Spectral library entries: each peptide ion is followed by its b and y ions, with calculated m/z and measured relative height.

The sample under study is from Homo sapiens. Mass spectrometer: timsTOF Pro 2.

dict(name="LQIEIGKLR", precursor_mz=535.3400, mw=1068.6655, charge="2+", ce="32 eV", mzs=np.array([242.150,288.203,355.234,416.298,473.319,484.277,586.404,715.446,782.477,828.530,956.589]), intensities=np.array([0.31,0.23,0.06,0.34,0.82,0.06,0.65,0.55,0.38,1.00,0.14]), ion=["b2","y2","b3","y3","y4","b4","y5","y6","b7","y7","y8"])

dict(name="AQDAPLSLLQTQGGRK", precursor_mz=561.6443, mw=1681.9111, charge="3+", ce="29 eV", mzs=np.array([303.214,315.130,323.685,360.235,386.167,387.714,417.257,444.257,483.220,500.799,544.315,545.315,600.857,646.363,649.383,683.336,684.902,742.415,774.422,796.420,887.506,1000.590,1087.622,1200.706,1297.759]), intensities=np.array([0.15,0.27,0.03,0.04,0.07,0.13,0.21,0.11,0.03,0.10,0.22,0.23,0.13,0.66,1.00,0.14,0.30,0.43,0.78,0.07,0.35,0.20,0.48,0.14,0.07]), ion=["y2","b3","y6²⁺","y3","b4","y7²⁺","y4","y8²⁺","b5","y9²⁺","y10²⁺","y5","y11²⁺","y6","y12²⁺","b7","y13²⁺","y14²⁺","y7","b8","y8","y9","y10","y11","y12"])

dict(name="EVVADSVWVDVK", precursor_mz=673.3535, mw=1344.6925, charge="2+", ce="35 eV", mzs=np.array([229.118,460.277,646.356,832.456,947.483,1018.520,1117.589]), intensities=np.array([0.75,0.92,0.62,0.44,1.00,0.21,0.21]), ion=["b2","y4","y5","y7","y8","y9","y10"])

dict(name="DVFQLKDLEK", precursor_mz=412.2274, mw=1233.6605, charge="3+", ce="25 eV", mzs=np.array([389.239,504.266,632.361,745.445,846.436,873.504]), intensities=np.array([0.58,0.19,0.83,0.21,0.19,1.00]), ion=["y3","y4","y5","y6","b7","y7"])

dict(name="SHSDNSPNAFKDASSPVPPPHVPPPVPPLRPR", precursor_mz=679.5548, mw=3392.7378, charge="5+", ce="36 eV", mzs=np.array([225.098,312.130,368.235,427.157,466.295,514.822,541.200,563.348,628.232,638.410,686.300,735.462,773.332,826.991,839.328,871.392,931.584,1057.433,1125.689,1224.758]), intensities=np.array([0.11,0.49,1.00,0.26,0.41,0.69,0.33,0.84,0.61,0.22,0.37,0.68,0.47,0.74,0.22,0.12,0.55,0.64,0.67,0.24]), ion=["b2","b3","y6²⁺","b4","y8²⁺","y9²⁺","b5","y10²⁺","b6","y5","b13²⁺","y6","b15²⁺","y15²⁺","b8","b17²⁺","y8","b10","y10","y11"])

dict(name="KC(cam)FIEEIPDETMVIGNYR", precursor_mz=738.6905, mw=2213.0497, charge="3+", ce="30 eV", mzs=np.array([404.189,426.723,452.225,509.247,509.257,549.285,622.331,631.292,647.808,678.328,681.816,721.399,807.371,852.440,920.455,953.487,1082.530,1132.534,1197.557,1261.577,1294.610,1362.625,1493.665]), intensities=np.array([0.50,0.23,0.30,1.00,0.78,0.36,0.25,0.38,0.60,0.34,0.16,0.19,0.07,0.27,0.42,0.30,0.08,0.20,0.36,0.45,0.31,0.36,0.31]), ion=["b6²⁺","y7²⁺","y3","y4","b8²⁺","b4","y5","b10²⁺","y11²⁺","b5","b11²⁺","y6","b6","y7","b7","y8","y9","b9","y10","b10","y11","b11","b12"])

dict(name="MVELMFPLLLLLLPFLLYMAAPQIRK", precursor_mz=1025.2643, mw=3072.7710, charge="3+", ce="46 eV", mzs=np.array([231.116,360.159,473.243,544.357,604.283,641.409,712.446,751.352,774.442,783.484,887.526,914.524,944.068,1000.610,1074.573,1077.587,1162.221,1235.755,1303.755,1413.825,1422.338,1450.824,1547.877,1660.961]), intensities=np.array([0.69,1.00,0.97,0.31,0.31,0.13,0.73,0.49,0.42,0.37,0.46,0.73,0.62,0.13,0.36,0.28,0.33,0.45,0.46,0.27,0.50,0.13,0.14,0.13]), ion=["b2","b3","b4","y4","b5","y5","y6","b6","y13²⁺","y7","y15²⁺","y8","y16²⁺","y17²⁺","b9","y9","y20²⁺","y21²⁺","y11","b12","y24²⁺","y12","y13","y14"])